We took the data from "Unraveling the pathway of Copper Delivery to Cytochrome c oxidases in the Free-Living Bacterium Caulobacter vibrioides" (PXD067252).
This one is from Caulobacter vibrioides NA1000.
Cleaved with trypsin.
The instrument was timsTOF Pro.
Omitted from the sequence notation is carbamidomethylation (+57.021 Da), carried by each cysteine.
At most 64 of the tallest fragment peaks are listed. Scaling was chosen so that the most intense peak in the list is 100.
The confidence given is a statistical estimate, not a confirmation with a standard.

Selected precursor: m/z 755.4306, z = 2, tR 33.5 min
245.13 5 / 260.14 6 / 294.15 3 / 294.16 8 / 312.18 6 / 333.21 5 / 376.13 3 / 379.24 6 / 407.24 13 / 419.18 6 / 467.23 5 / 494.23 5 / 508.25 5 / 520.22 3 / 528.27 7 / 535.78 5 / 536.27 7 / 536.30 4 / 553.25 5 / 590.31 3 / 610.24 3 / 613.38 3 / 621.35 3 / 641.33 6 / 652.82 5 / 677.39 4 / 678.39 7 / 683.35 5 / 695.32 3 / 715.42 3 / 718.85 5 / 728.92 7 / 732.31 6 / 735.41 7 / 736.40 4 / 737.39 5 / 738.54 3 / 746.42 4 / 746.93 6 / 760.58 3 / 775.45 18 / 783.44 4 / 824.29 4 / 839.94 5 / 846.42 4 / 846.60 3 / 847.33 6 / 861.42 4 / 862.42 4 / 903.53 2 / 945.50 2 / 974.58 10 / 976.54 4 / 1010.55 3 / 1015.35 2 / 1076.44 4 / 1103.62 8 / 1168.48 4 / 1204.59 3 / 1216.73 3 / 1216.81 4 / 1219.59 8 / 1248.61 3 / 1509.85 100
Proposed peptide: GVHIEAKPFSIGVR, 99%
Modified residues: none; Backbone bonds with an ion: 7 of 13; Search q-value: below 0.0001; Source protein: FAD-dependent dehydrogenase (CCNA_01490, A0A0H3C7H0); Position in protein: 283-296; Precursor neutral mass: 1508.847 Da
Peak assignments:
678.39	y6
775.45	y7
903.53	y8
974.58	y9
1103.62	y10
1216.73	y11
677.39	y12^2+
294.16	b3
407.24	b4
735.41	b7
379.24	a4
746.42	prec-18^2+
746.93	prec-17^2+
1509.85	prec